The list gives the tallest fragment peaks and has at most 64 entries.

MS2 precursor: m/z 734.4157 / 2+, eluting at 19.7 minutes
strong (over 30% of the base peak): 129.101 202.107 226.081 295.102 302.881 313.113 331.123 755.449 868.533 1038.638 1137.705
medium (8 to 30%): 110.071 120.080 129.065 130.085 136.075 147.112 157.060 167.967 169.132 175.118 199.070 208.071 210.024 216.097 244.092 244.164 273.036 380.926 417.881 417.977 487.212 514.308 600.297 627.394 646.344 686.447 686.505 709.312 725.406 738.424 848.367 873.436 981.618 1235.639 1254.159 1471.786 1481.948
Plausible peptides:
#1 [Acetyl]-NSSVGLIQLNRPK (prob. 0.90)
Calculated monoisotopic mass: 1466.8205 Da | Precursor mass error: -2.5 ppm | Backbone bonds with an ion: 11 of 12 | Measured neutral mass: 1466.817 Da | Stretches of unproven order: N10-R11
What each peak is:
* 129.065 = a1+
* 129.101 = y1-H2O+
* 130.085 = y1-NH3+
* 147.112 = y1+
* 157.060 = b1+
* 216.097 = a2+
* 226.081 = b2-H2O+
* 244.092 = b2+
* 244.164 = y2+
* 313.113 = b3-H2O+
* 331.123 = b3+
* 487.212 = b5+
* 514.308 = y4+
* 600.297 = b6+
* 627.394 = y5+
* 725.406 = parent-H2O++
* 738.424 = y6-NH3+
* 755.449 = y6+
* 868.533 = y7+
* 981.618 = y8+
* 1038.638 = y9+
* 1137.705 = y10+

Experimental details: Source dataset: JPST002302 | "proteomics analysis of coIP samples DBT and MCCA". Taxon: Mus musculus. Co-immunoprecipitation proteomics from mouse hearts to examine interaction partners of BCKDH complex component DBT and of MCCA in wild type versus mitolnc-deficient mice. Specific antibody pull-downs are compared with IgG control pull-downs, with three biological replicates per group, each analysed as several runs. Experimental condition: genotype: wild type; treatment: anti-DBT antibody pull-down. The enzyme used for digestion was trypsin. The instrument was Q Exactive, and the fragmentation method was HCD.